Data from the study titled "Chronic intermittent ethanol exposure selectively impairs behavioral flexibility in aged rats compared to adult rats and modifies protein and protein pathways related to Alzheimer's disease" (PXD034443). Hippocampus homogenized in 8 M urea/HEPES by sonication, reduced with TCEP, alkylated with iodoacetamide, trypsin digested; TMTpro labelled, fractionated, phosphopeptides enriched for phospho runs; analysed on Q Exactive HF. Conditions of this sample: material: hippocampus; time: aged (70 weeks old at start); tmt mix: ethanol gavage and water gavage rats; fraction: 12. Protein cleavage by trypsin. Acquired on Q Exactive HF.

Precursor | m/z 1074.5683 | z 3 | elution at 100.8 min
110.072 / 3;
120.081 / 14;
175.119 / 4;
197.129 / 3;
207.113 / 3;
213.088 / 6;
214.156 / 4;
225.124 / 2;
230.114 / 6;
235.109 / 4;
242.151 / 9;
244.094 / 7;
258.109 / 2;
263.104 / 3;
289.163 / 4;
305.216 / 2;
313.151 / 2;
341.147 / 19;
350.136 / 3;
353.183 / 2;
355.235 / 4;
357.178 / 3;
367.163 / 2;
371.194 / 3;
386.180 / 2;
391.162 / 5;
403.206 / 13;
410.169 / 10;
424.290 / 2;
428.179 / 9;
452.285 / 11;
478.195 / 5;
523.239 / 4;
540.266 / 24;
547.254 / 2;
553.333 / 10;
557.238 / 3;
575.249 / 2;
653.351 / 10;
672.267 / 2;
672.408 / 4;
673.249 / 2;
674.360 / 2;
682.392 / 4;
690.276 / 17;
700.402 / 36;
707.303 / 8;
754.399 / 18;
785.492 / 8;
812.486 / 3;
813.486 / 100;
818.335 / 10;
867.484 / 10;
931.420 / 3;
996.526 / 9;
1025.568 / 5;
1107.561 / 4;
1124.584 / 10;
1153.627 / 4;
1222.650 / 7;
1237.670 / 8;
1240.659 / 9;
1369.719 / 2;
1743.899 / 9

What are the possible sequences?
(+304.21)-FTFIPDQSFDQLLQLQEITLHNNR
Probability: 0.99

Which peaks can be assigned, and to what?
110.072 (immonium H), 120.081 (immonium F), 175.119 (y1), 207.113 (SF-CO internal), 213.088 (PD internal), 214.156 (QL-CO internal), 230.114 (QE-CO internal), 235.109 (SF internal), 242.151 (QL internal), 244.094 (DQ internal), 258.109 (QE internal), 263.104 (FD internal), 289.163 (y2), 305.216 (tag ion), 341.147 (PDQ internal), 350.136 (SFD internal), 353.183 (LQE-H2O internal), 355.235 (QLL internal), 357.178 (DQL internal), 371.194 (LQE internal), 386.180 (y3-NH3), 391.162 (FDQ internal), 403.206 (y3), 424.290 (a1), 428.179 (PDQS internal), 452.285 (b1), 478.195 (DQSF internal), 523.239 (y4-NH3), 540.266 (y4), 553.333 (b2), 575.249 (PDQSF internal), 653.351 (y5), 672.408 (a3), 674.360 (y11-H2O++), 682.392 (b3-H2O), 690.276 (PDQSFD internal), 700.402 (b3), 754.399 (y6), 785.492 (a4), 813.486 (b4), 867.484 (y7), 996.526 (y8), 1025.568 (b6), 1107.561 (y9-NH3), 1124.584 (y9), 1153.627 (b7), 1222.650 (b8-H2O), 1237.670 (y10), 1240.659 (b8), 1369.719 (b9-H2O), 1743.899 (b12)

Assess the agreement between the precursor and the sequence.
Theoretical m/z 1074.5687; mass error -0.3 ppm.

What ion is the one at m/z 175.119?
m/z: 175.119 | Ion: y1 | Description: the last residue (R), charge 1+

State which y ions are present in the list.
y1, y2, y3, y4, y5, y6, y7, y8, y9 and y10.

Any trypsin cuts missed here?
Missed cleavages: none.